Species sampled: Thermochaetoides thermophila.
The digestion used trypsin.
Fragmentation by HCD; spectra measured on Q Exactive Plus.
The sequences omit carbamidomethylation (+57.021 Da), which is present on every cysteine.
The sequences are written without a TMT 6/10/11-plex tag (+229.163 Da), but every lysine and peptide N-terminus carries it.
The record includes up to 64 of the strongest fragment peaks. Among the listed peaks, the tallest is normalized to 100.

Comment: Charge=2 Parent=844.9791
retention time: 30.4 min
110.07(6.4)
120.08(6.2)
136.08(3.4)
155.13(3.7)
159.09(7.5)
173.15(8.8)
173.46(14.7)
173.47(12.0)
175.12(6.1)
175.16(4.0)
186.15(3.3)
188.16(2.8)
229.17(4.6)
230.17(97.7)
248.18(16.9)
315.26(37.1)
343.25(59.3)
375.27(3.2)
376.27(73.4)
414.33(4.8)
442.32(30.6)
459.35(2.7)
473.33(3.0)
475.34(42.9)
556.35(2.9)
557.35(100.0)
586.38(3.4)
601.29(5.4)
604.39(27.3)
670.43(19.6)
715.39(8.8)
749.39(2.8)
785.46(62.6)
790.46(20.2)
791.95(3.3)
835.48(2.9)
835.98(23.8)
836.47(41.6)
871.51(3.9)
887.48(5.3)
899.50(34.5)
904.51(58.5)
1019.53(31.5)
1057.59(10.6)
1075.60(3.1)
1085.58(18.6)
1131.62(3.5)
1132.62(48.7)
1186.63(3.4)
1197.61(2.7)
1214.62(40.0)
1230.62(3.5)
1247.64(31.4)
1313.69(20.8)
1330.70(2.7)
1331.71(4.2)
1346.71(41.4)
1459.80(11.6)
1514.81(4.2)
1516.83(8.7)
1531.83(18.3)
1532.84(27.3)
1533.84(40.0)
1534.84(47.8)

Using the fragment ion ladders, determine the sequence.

From precursor m/z 844.9791 and charge 2+, the neutral mass comes to 1687.944 Da.

We read the y series from the C-terminus, starting from water plus a proton (19.018):
y1 376.27: +357.25 = K(+229.16)
y2 475.34: +99.07 = V
y3 604.39: +129.05 = E
y4 790.46: +186.07 = W
y5 904.51: +114.05 = N
y6 1019.53: +115.02 = D
y7 1132.62: +113.09 = L/I
y8 1247.64: +115.02 = D
y9 1346.71: +99.07 = V
Gap between the last y ion and the whole peptide (MH+): 342.24 = L/I with the terminal +229.16

In the b series, reading runs from the N-terminus and begins at a proton (1.007):
b1 343.25: +342.24 = L/I with the terminal +229.16
b2 442.32: +99.07 = V
b3 557.35: +115.03 = D
b4 670.43: +113.08 = L/I
b5 785.46: +115.03 = D
b6 899.50: +114.04 = N
b7 1085.58: +186.08 = W
b8 1214.62: +129.04 = E
b9 1313.69: +99.07 = V
Beyond the last b ion, up to the whole peptide (MH+, less water): 357.25 = K(+229.16)

IVDIDNWEVK is the matched peptide, and its calculated mass is 1687.955 Da. Note that the steps do not separate L from I.

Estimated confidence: very strong, 99%
Explained peaks: 159.09 (imm. W); 230.17 (tag ion); 315.26 (a1); 343.25 (b1); 376.27 (y1); 414.33 (a2); 442.32 (b2); 475.34 (y2); 557.35 (b3); 586.38 (y3-H2O); 604.39 (y3); 670.43 (b4); 785.46 (b5); 790.46 (y4); 835.98 (precursor-H2O^2); 836.47 (precursor-NH3^2); 871.51 (a6); 887.48 (y5-NH3); 899.50 (b6); 904.51 (y5); 1019.53 (y6); 1057.59 (a7); 1085.58 (b7); 1132.62 (y7); 1186.63 (a8); 1197.61 (b8-NH3); 1214.62 (b8); 1230.62 (y8-NH3); 1247.64 (y8); 1313.69 (b9); 1346.71 (y9)